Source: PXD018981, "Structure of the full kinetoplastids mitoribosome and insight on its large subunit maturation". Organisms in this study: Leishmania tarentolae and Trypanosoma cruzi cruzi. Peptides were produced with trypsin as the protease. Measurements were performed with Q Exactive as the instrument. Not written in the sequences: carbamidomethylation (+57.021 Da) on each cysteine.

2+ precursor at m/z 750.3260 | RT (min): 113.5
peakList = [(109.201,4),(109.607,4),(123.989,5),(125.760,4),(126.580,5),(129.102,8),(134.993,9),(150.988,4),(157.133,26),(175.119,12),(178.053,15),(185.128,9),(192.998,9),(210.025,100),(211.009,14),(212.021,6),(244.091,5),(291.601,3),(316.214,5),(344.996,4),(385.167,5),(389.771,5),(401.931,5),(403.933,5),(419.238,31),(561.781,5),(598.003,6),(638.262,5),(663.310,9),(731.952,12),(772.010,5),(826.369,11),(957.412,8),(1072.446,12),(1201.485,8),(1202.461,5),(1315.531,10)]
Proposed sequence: AINEDMYEDPFR 99%
Mods: none
Formula: C65H94N16O23S
Error: -1.6 ppm
Intensity explained: 34%
Bonds covered: 8 of 11
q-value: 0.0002
Order not shown by the fragments: A1-I2, E8-D9, P10-F11
Annotation:
157.13: a2+
175.12: y1+
185.13: b2+
419.24: y3+
663.31: y5+
826.37: y6+
957.41: y7+
1072.45: y8+
1201.49: y9+
1315.53: y10+